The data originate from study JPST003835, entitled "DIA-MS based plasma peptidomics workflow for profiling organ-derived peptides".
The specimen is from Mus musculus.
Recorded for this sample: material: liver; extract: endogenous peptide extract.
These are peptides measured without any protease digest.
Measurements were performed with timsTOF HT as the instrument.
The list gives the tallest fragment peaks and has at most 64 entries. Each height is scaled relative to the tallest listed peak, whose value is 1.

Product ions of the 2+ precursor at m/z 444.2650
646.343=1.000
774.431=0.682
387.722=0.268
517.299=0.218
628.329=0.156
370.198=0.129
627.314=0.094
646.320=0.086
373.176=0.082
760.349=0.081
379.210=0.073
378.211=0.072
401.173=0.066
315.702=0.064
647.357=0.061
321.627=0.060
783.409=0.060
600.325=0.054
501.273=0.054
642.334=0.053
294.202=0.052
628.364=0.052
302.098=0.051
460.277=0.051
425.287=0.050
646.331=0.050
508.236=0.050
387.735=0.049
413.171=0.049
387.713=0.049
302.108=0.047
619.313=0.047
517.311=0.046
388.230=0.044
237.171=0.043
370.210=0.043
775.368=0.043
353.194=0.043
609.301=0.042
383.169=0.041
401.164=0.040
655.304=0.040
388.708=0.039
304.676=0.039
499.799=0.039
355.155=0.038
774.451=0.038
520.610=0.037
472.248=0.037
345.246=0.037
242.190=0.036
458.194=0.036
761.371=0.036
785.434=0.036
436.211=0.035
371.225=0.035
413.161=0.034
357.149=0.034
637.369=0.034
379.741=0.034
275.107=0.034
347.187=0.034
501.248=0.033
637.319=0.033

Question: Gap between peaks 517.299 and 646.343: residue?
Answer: The observed gap, 129.044, agrees with the residue mass of glutamate (E), 129.043.

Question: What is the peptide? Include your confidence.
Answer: IKEGDVVK
Assignment confidence: very strong

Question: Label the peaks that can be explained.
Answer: 345.25 y3 | 460.28 y4 | 517.30 y5 | 646.34 y6 | 774.43 y7 | 387.72 y7^2+ | 242.19 b2 | 371.23 b3 | 642.33 b6 | 628.33 y6-18 | 379.21 y7-17^2+ | 302.10 int. EGD | 401.16 int. EGDV

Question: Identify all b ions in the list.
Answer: b2, b3 and b6.

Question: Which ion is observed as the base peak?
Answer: What appears at m/z 646.343 is y6, namely the last 6 residues (EGDVVK), charge 1+.

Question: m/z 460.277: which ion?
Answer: m/z 460.277 represents y4, namely the last 4 residues (DVVK), charge 1+.

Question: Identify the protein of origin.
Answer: ATP synthase F(1) complex subunit alpha, mitochondrial (Atp5f1a, Q03265), residues 125 to 132.